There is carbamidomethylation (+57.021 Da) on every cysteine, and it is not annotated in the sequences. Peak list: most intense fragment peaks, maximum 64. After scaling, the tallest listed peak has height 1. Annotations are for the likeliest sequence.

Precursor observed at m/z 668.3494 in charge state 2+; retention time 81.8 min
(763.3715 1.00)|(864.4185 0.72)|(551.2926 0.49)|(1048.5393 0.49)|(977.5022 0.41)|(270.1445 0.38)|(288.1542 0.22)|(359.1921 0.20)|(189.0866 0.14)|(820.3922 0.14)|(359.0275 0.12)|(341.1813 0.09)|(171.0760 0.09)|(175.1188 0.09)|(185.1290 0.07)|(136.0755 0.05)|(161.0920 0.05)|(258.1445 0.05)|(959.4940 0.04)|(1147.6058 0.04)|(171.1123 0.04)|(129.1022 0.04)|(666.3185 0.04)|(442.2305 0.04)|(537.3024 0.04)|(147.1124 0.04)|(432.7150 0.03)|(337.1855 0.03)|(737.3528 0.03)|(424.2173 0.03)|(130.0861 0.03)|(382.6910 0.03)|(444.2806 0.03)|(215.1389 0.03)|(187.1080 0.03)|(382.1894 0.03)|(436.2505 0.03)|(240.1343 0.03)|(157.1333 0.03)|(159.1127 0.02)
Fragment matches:
- 136.0755: imm(Y)
- 157.1333: int(AL-CO)
- 159.1127: int(SV-CO)
- 161.0920: a(2)
- 171.0760: b(2)-H2O
- 171.1123: int(VA)
- 175.1188: y(1)
- 185.1290: int(AL)
- 187.1080: int(SV)
- 189.0866: b(2)
- 215.1389: int(LT)
- 240.1343: int(SVA-H2O)
- 258.1445: int(SVA)
- 270.1445: b(3)-H2O
- 288.1542: b(3)
- 341.1813: b(4)-H2O
- 359.1921: b(4)
- 382.1894: y(7)++
- 432.7150: y(8)++
- 551.2926: y(5)
- 666.3185: y(6)
- 763.3715: y(7)
- 864.4185: y(8)
- 959.4940: y(9)-H2O
- 977.5022: y(9)
- 1048.5393: y(10)
- 1147.6058: y(11)
Rank 1: TSVALTPDGYGVR (99%)
Modified residues: none; Molecular formula: C58H94N16O20; Monoisotopic mass: 1334.6830 Da; Precursor mass error: +0.9 ppm; Share of listed intensity explained: 89%; Bonds covered: 8 of 12; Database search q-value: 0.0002; From protein: Transmembrane protein (NAMH_0301, B9L7W6); Protein positions: 96-108; Precursor neutral mass: 1334.684 Da; Order not fixed by the main ion series: T1-S2, G9-V12

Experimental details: This sample is of Nautilia sp. PV-1 origin. Cells lysed in Laemmli buffer with sonication and urea, SDS-PAGE gel bands trypsin-digested, peptides desalted on a precolumn and separated on a 75 µm nano column; label-free spectral counting on Q Exactive HF with nanoelectrospray. The sample: strain: PV-1; material: cells; genome: NZ_CP026530. The sample was digested using trypsin. MS instrument: Q Exactive HF.